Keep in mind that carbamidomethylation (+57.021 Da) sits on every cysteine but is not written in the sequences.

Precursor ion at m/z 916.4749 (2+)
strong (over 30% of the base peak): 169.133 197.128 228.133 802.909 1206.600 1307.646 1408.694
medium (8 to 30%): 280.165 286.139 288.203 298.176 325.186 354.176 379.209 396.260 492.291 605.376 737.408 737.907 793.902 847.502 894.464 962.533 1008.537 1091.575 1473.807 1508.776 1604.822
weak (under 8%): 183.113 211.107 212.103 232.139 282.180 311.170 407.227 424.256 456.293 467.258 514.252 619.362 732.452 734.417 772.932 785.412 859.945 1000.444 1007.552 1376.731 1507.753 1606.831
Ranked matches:
- LNPVTTDEDLEILFGR: 99%
PTMs: none
Formula: C81H130N20O28
Precursor error: -0.6 ppm
Explained intensity: 77%
Bonds covered: 13 of 15
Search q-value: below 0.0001
Protein: peptidylprolyl isomerase (NEZAVI_LOCUS15234, A0A9P0HTR6)
Residues: 246-261
Species: Nezara viridula
Precursor neutral mass: 1830.935 Da
Residues whose order the peaks leave open: L1-N2, G15-R16
Fragment matches: int PV-28 (169.133), int PV (197.128), b2-17 (211.107), int NP (212.103), b2 (228.133), y2 (232.139), int PVT-18 (280.165), int PVT (298.176), int NPV (311.170), b3 (325.186), y3 (379.209), a4 (396.260), b4-17 (407.227), b4 (424.256), y4 (492.291), int PVTTD (514.252), y5 (605.376), y6 (734.417), y14-18(2+) (793.902), y14(2+) (802.909), y7 (847.502), y8 (962.533), y9 (1091.575), y10 (1206.600), y11 (1307.646), y12 (1408.694), y13 (1507.753), y14 (1604.822)

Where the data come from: The sample originates from Nezara viridula. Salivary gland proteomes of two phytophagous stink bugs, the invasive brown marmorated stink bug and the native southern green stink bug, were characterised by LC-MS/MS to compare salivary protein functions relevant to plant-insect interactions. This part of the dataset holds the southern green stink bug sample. Sample details: material: salivary glands; sex and stage: mature female; extract: soluble protein extract, trypsin digest. The peptides come from proteins digested with trypsin. Run on Q Exactive Plus.